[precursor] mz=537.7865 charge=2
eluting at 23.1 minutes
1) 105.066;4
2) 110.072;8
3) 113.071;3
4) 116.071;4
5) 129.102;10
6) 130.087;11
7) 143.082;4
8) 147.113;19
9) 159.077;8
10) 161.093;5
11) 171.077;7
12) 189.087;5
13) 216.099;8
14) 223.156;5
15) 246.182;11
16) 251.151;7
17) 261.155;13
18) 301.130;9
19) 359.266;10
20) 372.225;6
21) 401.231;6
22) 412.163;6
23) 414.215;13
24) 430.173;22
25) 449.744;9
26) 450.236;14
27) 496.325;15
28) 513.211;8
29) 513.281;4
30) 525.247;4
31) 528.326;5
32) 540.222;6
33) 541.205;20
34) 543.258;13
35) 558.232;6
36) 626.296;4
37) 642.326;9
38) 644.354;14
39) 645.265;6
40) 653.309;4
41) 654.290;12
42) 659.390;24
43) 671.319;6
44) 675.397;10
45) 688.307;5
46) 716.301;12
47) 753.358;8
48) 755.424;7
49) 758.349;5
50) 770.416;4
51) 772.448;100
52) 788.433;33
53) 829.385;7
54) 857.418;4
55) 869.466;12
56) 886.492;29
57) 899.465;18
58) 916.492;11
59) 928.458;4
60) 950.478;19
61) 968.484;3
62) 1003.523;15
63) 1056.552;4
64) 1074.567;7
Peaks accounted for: [(147.11, "y_1 +K"), (246.18, "y_2 +V"), (359.27, "y_3 +I"), (496.33, "y_4 +H"), (659.39, "y_5 +Y"), (788.43, "y_6 +E"), (916.49, "y_7 +Q"), (1003.52, "y_8 +S"), (159.08, "b_2 +AS"), (716.30, "b_6"), (829.39, "b_7 +I"), (928.46, "b_8 +V"), (129.10, "y_1-H2O"), (130.09, "y_1-NH3"), (770.42, "y_6-H2O"), (899.47, "y_7-NH3"), (449.74, "y_7-H2O^2"), (450.24, "y_7-NH3^2"), (688.31, "a_6"), (1074.57, "precursor"), (412.16, "int. EYH-H2O"), (414.22, "int. YHI"), (430.17, "int. EYH"), (513.28, "int. YHIV"), (543.26, "int. EYHI"), (558.23, "int. QEYH"), (110.07, "immonium H")]
Sequences that fit:
1) ASQEYHIVK (near certain, 99%)
Modified residues: none
Elemental formula: C48H75N13O15
Matched intensity: 46%
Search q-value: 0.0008
Source protein: PDZ domain-containing protein 2 (PDZD2, O15018)
Protein positions: 553-561
Measured neutral mass: 1073.558 Da
Likely also present: STNPFRPQK [z=2] - b_2 189.09, y_3 372.23, y_4 528.33, y_5 675.40, y_6 772.45, y_7 886.49

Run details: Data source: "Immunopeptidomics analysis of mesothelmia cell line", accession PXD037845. This sample is of Homo sapiens origin. Undigested sample; no protease applied. The data come from Orbitrap Fusion.